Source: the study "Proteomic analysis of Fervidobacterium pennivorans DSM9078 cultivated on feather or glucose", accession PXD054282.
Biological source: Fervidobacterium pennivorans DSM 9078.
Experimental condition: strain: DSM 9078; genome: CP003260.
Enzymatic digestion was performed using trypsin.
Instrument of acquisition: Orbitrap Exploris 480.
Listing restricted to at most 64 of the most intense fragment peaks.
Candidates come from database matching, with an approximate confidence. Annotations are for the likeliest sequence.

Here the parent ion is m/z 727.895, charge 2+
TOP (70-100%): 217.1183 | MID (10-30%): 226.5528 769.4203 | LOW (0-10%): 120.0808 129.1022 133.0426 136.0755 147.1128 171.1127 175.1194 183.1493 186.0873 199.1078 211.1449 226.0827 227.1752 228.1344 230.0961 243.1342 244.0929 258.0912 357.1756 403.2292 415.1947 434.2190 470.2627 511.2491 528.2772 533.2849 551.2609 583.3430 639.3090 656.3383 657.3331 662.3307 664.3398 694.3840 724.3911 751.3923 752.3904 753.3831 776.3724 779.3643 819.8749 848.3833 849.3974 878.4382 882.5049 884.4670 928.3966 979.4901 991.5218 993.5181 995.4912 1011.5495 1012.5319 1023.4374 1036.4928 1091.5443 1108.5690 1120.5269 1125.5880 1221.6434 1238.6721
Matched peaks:
217.12: y2
415.19: b4
528.28: b5
656.34: b6
769.42: b7
882.50: b8
1011.55: b9
1125.59: b10
1238.67: b11
199.11: y2-H2O
511.25: b5-NH3
639.31: b6-NH3
752.39: b7-NH3
1108.57: b10-NH3
1221.64: b11-NH3
183.15: internal-IP-CO
211.14: internal-IP
226.08: internal-EN-H2O
227.18: internal-II
228.13: internal-NI
243.13: internal-IE
244.09: internal-EN
357.18: internal-DIQ
470.26: internal-DIQI
First choice: GNKDIQIIENIPT
Confidence: 0.99
Calculated monoisotopic mass: 1453.7777 Da | Cleavages seen: 8 of 12 | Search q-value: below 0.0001 | Measured neutral mass: 1453.775 Da | Peptide ends: one end was not made by the enzyme | Residues whose order the peaks leave open: G1-D4, P12-T13